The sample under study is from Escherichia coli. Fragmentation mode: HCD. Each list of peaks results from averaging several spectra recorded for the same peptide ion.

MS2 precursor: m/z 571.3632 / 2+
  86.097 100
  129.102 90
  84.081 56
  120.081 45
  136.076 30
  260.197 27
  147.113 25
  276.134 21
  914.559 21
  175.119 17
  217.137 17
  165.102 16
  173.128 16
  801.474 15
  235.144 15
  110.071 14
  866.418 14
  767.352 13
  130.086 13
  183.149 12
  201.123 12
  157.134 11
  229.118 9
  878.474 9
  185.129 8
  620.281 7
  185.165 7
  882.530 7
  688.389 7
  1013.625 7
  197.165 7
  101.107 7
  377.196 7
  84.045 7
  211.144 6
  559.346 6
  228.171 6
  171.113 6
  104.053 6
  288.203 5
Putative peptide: KVLLEIADLK, high
Elemental formula: C53H96N12O15
Intensity explained: 55%
Identified fragments: y1+ at 147.113, y2+ at 260.197, y5+ at 559.346, y6+ at 688.389, y7+ at 801.474, y8+ at 914.559, y9+ at 1013.625, b2+ at 228.171, b8+ at 882.530, y1-H2O+ at 129.102, y1-NH3+ at 130.086, b2-NH3+ at 211.144, a1+ at 101.107, imm(E-H2O) at 84.045, imm(K-NH3) at 84.081, imm(L/I) at 86.097